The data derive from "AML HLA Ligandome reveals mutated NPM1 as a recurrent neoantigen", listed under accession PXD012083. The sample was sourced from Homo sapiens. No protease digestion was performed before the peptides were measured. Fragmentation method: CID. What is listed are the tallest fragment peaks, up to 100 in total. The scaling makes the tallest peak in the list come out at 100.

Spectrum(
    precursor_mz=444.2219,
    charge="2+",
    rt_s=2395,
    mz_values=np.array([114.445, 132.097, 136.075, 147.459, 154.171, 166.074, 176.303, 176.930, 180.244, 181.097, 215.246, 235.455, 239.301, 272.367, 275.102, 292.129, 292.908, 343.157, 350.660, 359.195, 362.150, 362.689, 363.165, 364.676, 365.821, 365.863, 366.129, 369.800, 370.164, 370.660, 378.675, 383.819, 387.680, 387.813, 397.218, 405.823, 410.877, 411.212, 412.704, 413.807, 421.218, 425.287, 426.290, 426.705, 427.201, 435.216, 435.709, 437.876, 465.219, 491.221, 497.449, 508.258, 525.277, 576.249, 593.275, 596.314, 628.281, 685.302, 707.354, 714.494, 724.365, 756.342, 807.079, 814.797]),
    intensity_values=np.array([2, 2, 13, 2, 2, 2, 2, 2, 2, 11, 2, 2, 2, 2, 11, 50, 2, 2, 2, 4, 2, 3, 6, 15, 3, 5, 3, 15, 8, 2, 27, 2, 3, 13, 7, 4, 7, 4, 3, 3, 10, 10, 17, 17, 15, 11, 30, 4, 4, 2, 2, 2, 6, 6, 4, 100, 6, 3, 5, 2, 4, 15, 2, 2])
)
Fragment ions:
397.218: y4
525.277: y5 +Q
596.314: y6 +A
724.365: y7 +Q
362.689: y7(2+)
292.129: b2 +YQ
363.165: b3 +A
491.221: b4 +Q
628.281: b5 +H
685.302: b6 +G
343.157: b6(2+)
756.342: b7 +A
378.675: b7(2+)
275.102: b2-NH3
370.164: b7-NH3(2+)
435.216: parent-H2O(2+)
435.709: parent-NH3(2+)
465.219: QAQH internal
136.075: imm. Y
Assignment: YQAQHGAL
Certainty: near certain, 99%
Lower-ranked matches: none found
Molecular formula: C39H58N12O12 | Calculated monoisotopic mass: 886.4297 Da | Precursor error: -0.5 ppm | Explained intensity: 58% | Bonds covered: 7 of 7 | Source protein: D site-binding protein (DBP, Q10586) | Location: 318-325 | Order not shown by the fragments: none